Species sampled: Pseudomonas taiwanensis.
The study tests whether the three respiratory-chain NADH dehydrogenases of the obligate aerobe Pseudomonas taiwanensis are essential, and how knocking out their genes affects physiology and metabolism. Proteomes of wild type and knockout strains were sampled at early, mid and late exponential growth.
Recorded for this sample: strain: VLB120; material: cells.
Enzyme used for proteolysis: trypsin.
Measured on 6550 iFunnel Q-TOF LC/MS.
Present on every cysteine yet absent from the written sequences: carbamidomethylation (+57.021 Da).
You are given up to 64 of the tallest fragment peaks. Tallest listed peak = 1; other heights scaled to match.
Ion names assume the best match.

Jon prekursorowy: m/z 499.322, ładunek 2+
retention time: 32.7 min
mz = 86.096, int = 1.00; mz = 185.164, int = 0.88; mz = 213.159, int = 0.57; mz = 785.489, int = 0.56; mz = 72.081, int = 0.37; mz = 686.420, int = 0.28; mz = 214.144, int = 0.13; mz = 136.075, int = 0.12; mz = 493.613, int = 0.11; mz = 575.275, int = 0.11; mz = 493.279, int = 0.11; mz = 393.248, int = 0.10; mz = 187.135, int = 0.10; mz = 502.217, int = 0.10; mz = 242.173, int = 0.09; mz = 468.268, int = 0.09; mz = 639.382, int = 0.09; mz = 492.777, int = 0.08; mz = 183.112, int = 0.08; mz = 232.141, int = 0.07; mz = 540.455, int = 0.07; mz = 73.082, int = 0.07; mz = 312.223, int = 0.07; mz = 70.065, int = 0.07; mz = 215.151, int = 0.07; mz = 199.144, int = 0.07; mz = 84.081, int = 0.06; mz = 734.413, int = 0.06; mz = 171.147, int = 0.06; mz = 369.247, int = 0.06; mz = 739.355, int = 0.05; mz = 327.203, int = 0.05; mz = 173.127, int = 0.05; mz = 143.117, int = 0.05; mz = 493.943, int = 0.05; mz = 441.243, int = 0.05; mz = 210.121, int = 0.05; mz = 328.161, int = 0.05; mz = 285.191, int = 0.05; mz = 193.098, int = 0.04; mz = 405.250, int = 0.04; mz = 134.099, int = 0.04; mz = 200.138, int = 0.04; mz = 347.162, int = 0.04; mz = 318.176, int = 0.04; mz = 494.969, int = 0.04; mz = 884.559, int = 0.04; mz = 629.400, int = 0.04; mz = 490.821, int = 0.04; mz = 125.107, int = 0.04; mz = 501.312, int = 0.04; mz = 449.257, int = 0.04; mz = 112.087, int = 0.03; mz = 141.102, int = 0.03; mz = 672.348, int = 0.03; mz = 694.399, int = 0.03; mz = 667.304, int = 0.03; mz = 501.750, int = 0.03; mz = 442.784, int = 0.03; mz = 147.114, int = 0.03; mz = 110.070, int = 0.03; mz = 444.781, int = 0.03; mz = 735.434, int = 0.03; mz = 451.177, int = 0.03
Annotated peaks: 147.114 (y1 +K); 629.400 (y6); 686.420 (y7 +G); 785.489 (y8 +V); 393.248 (y8++); 884.559 (y9 +V); 442.784 (y9++); 213.159 (b2 +LV); 312.223 (b3 +V); 369.247 (b4 +G); 639.382 (b7 +GVN); 735.434 (b8-NH3); 185.164 (a2); 199.144 (int. VV); 327.203 (int. VNL); 328.161 (int. GGVN); 72.081 (imm. V); 84.081 (imm. K-NH3); 86.096 (imm. L/I)
Proposed peptide: LVVGGVNLVK (99%)
Modifications: none
Formula: C46H84N12O12
Theoretical neutral mass: 996.6332 Da
Explained intensity: 62%
Bond coverage: 6 of 9
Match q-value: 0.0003
Source protein: Large ribosomal subunit protein uL24 (rplX, A0ABR6VD94)
Position in protein: 33-42
Taxon: Pseudomonas taiwanensis
Measured neutral mass: 996.629 Da
Order not fixed by the main ion series: G5-N7, L8-V9